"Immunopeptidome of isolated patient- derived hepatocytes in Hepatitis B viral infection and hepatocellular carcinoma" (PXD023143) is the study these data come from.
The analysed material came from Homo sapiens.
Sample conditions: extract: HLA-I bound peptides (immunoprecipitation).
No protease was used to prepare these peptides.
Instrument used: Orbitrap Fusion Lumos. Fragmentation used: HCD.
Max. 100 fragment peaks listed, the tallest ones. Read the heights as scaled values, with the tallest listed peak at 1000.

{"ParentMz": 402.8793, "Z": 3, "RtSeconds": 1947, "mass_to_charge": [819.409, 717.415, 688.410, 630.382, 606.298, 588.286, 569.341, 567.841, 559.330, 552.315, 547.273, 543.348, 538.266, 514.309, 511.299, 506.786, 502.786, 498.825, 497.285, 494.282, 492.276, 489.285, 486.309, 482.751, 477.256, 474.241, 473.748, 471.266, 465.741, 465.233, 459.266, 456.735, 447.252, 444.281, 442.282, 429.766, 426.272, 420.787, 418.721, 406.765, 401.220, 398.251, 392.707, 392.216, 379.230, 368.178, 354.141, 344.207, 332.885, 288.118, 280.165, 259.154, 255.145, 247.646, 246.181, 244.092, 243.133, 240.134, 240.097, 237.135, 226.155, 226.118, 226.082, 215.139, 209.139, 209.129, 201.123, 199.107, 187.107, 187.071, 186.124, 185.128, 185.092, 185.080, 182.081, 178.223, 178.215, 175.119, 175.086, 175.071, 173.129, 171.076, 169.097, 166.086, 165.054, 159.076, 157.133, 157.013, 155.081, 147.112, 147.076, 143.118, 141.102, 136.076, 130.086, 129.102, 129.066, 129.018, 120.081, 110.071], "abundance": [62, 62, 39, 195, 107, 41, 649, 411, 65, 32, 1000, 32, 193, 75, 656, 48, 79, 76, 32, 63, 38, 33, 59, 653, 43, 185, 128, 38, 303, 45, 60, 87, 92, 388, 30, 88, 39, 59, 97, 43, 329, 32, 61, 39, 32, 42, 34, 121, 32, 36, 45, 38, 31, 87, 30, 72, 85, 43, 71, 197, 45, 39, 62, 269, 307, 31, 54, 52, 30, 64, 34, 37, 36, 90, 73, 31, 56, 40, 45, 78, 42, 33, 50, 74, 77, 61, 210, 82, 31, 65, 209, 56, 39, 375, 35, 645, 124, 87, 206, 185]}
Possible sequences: {"LEQNVERRY": "99%"}
PTMs: none
Elemental formula: C51H83N17O17
Theoretical neutral mass: 1205.6153 Da
Precursor mass error: +0.7 ppm
Source protein: Bromodomain adjacent to zinc finger domain protein 2A (BAZ2A, Q9UIF9)
Protein positions: 1593-1601
Interpreted peaks: 136.076 Y immonium; 182.081 y1; 215.139 a2; 243.133 b2; 247.646 y3++; 418.721 y6++; 473.748 y7-H2O++; 474.241 y7-NH3++; 477.256 y3-NH3; 482.751 y7++; 494.282 y3; 538.266 y8-H2O++; 547.273 y8++; 606.298 y4-NH3; 819.409 y6-NH3